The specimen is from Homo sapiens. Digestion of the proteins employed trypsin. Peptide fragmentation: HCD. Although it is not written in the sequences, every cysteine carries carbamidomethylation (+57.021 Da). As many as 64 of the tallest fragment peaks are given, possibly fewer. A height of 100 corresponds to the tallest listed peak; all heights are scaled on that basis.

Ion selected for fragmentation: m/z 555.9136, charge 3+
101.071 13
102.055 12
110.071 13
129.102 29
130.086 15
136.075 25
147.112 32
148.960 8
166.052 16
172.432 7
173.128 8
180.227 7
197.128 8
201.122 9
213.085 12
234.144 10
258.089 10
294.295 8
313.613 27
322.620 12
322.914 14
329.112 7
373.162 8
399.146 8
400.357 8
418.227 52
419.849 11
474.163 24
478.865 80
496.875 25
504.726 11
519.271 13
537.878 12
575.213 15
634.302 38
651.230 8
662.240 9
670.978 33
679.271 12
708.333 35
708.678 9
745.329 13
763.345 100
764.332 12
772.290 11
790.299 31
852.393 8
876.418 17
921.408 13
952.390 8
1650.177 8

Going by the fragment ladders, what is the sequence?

A precursor at m/z 555.9136 with charge 3+ means a neutral mass of 1664.719 Da.

y ladder as read from the C-terminus, with water plus a proton (19.018) as the base:
y1 147.112: +128.094 = K
y2 234.144: +87.032 = S
y4 418.227: +184.083 = a gap, perhaps P + S
y5 519.271: +101.044 = T
y6 634.302: +115.031 = D
y7 763.345: +129.043 = E
y8 876.418: +113.073 = L/I
MH+ minus the last y ion: 789.31 = an unresolved gap

b series from the N-terminal end, starting value H+ (1.007):
b2 258.089: +257.082 = a gap, perhaps C(+57.02) + P, or E + Q
b4 474.163: +216.074 = a gap, perhaps D + T, or E + S
b5 575.213: +101.050 = T
b6 662.240: +87.027 = S
b7 790.299: +128.059 = Q

So far the sequence reads (257.082 Da)(216.074 Da)TSQLEDT(184.083 Da)SK, with masses in place of the unread parts. L is written for L/I.

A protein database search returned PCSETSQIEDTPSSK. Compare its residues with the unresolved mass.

PC(cam) accounts for the 257.082 gap (calc. 257.083).
SE accounts for the 216.074 gap (calc. 216.075).
PS accounts for the 184.083 gap (calc. 184.085).
Peptide mass: 1664.720 Da (calculated).

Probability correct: 0.99
What each peak is: 101.071: imm. Q | 102.055: imm. E | 129.102: y1-H2O | 130.086: y1-NH3 | 147.112: y1 | 234.144: y2 | 258.089: b2 | 418.227: y4 | 474.163: b4 | 519.271: y5 | 575.213: b5 | 634.302: y6 | 662.240: b6 | 745.329: y7-H2O | 763.345: y7 | 772.290: b7-H2O | 790.299: b7 | 876.418: y8